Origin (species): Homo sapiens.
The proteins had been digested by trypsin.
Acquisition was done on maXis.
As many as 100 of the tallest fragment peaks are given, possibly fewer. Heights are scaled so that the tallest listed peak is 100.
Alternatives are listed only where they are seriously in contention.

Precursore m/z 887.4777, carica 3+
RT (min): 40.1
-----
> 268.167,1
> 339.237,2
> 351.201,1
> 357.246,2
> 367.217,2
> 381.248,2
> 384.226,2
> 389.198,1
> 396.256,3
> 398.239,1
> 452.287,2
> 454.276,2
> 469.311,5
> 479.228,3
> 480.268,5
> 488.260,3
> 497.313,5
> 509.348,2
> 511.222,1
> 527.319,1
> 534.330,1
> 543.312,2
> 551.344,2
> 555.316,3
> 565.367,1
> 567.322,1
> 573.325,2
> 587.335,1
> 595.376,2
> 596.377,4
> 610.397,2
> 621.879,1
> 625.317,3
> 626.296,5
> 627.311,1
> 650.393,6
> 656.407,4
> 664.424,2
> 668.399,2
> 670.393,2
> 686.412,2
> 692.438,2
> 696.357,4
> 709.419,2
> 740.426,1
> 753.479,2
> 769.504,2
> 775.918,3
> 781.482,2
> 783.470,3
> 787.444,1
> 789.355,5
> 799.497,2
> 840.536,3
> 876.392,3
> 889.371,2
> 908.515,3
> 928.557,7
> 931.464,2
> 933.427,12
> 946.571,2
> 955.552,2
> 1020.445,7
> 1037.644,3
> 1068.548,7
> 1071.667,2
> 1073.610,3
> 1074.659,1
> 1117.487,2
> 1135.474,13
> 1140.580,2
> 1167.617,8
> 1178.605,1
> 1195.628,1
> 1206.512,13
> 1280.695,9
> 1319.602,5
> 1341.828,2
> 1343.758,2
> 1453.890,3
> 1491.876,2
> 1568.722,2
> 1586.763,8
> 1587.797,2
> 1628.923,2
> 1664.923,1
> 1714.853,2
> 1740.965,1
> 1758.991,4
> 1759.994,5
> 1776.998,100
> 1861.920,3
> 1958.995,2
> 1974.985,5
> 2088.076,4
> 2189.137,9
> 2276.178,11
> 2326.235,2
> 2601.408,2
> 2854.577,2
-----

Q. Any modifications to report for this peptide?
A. Yes, the peptide has carbamidomethylation on C22.

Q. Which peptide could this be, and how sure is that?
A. VATLSTLLFKPAVIADSGSYFC[Carbamidomethyl]TAK, highly likely

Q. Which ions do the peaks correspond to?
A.
479.228,y4
626.296,y5
789.355,y6
876.392,y7
933.427,y8
1020.445,y9
1135.474,y10
1206.512,y11
1319.602,y12
1586.763,y15
1714.853,y16
1861.920,y17
931.464,y17 2+
1974.985,y18
2088.076,y19
2189.137,y20
2276.178,y21
573.325,b6
686.412,b7
799.497,b8
946.571,b9
1074.659,b10
621.879,b12 2+
1341.828,b13
1568.722,y15-H2O
555.316,b6-H2O
668.399,b7-H2O
781.482,b8-H2O
928.557,b9-H2O
268.167,int PAV
381.248,int PAVI
452.287,int PAVIA

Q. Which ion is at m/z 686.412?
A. m/z 686.412 is b7: the first 7 residues (VATLSTL), charge 1+.

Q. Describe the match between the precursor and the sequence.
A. Expected m/z 887.4717; deviation +6.8 ppm.

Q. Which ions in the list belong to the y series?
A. y4, y5, y6, y7, y8, y9, y10, y11, y12, y15, y16, y17, y18, y19, y20 and y21.